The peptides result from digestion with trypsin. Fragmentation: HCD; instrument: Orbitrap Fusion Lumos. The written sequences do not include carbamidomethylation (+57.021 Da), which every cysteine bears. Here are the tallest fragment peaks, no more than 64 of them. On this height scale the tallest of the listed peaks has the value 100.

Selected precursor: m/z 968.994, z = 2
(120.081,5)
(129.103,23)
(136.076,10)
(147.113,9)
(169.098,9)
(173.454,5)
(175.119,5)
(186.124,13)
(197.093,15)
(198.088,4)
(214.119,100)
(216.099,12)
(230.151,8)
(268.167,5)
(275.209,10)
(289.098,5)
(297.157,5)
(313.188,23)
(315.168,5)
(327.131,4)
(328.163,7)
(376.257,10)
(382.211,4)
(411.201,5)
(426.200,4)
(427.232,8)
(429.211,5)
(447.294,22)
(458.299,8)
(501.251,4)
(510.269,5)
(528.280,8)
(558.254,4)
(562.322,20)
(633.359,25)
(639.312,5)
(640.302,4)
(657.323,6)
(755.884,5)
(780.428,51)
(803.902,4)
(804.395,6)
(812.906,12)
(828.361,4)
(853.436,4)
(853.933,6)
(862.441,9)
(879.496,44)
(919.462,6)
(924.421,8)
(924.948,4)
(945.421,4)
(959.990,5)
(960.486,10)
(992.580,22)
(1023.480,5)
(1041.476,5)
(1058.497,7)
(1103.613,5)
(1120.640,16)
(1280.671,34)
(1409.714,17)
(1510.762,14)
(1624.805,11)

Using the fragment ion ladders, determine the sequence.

Precursor neutral mass is 1935.973 Da (m/z 968.994, charge state 2+).

y series read C-terminus first; origin at water plus a proton (19.018):
y1 147.113: +128.095 = K
y2 275.209: +128.096 = K
y3 376.257: +101.048 = T
y4 447.294: +71.037 = A
y5 562.322: +115.028 = D
y6 633.359: +71.037 = A
y7 780.428: +147.069 = F
y8 879.496: +99.068 = V
y9 992.580: +113.084 = L/I
y10 1120.640: +128.060 = Q
y11 1280.671: +160.031 = C(+57.02)
y12 1409.714: +129.043 = E
y13 1510.762: +101.048 = T
y14 1624.805: +114.043 = N
Final y -> MH+: 312.18 = unidentified residues

b series (read from the N-terminus; start 1.007, a proton):
b2 214.119: +213.112 = a gap, perhaps G + R, or N + V
b3 313.188: +99.069 = V
b4 427.232: +114.044 = N
b5 528.280: +101.048 = T
b6 657.323: +129.043 = E
b8 945.421: +288.098 = a gap, perhaps C(+57.02) + Q
b9 1058.497: +113.076 = L/I

What the steps support is [213.112]VNTECQLVFADATKK; they leave the rest open. Each L may be isoleucine.

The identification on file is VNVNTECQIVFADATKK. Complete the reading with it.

The gap of 213.112 is VN, calculated 213.111.
The whole peptide comes to 1935.972 Da, against 1935.973 measured.

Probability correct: 0.99
Annotated peaks:
* 120.081 = Imm-F
* 129.103 = y1-H2O
* 147.113 = y1
* 186.124 = a2
* 197.093 = b2-NH3
* 198.088 = int(NT-H2O)
* 214.119 = b2
* 216.099 = int(NT)
* 230.151 = int(TK)
* 275.209 = y2
* 289.098 = int(CQ)
* 297.157 = int(VNT-H2O)
* 313.188 = b3
* 315.168 = int(VNT)
* 328.163 = int(NVN)
* 376.257 = y3
* 427.232 = b4
* 429.211 = int(NVNT)
* 447.294 = y4
* 501.251 = int(CQIV)
* 510.269 = b5-H2O
* 528.280 = b5
* 562.322 = y5
* 633.359 = y6
* 639.312 = b6-H2O
* 640.302 = b6-NH3
* 657.323 = b6
* 755.884 = y13(2+)
* 780.428 = y7
* 803.902 = y14-H2O(2+)
* 804.395 = y14-NH3(2+)
* 812.906 = y14(2+)
* 853.436 = y15-H2O(2+)
* 853.933 = y15-NH3(2+)
* 862.441 = y15(2+)
* 879.496 = y8
* 919.462 = y16(2+)
* 945.421 = b8
* 959.990 = p-H2O(2+)
* 960.486 = p-NH3(2+)
* 992.580 = y9
* 1041.476 = b9-NH3
* 1058.497 = b9
* 1103.613 = y10-NH3
* 1120.640 = y10
* 1280.671 = y11
* 1409.714 = y12
* 1510.762 = y13
* 1624.805 = y14